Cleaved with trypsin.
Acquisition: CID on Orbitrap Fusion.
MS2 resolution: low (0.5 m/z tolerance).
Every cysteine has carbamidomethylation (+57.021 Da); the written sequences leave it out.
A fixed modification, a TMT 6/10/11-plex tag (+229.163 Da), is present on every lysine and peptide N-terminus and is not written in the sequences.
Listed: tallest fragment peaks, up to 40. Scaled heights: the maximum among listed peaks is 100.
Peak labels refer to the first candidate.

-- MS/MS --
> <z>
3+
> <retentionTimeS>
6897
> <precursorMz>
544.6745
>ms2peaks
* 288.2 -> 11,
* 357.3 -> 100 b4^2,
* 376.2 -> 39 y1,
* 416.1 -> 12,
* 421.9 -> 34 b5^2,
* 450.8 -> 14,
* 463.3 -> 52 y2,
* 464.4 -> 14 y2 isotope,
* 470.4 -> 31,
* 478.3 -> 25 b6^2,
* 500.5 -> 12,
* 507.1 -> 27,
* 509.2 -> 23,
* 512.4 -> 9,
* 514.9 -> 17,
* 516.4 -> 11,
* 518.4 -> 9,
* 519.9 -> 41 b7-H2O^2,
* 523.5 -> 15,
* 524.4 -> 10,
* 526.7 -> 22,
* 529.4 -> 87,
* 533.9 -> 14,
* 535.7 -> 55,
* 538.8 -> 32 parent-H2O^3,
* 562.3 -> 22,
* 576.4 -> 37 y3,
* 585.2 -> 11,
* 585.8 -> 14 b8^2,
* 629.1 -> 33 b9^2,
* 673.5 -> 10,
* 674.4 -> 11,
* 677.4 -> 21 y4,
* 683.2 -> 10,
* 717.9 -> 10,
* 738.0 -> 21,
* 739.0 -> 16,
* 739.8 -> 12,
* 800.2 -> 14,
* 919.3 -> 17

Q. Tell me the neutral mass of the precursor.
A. 1631.002 Da; that is (m/z − 1.00728) times 3.

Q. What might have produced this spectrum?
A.
1. RVLDELTLSK	confident

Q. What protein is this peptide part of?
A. Keratin, type I cytoskeletal 13 (KRT13, P13646), residues 213 to 222.

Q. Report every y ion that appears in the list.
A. y1, y2, y3 and y4.

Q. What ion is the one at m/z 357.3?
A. Peak at m/z 357.3, assigned b4^2: the first 4 residues (RVLD), charge 2+.

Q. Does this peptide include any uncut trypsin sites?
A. The number of missed sites is 1: after R1.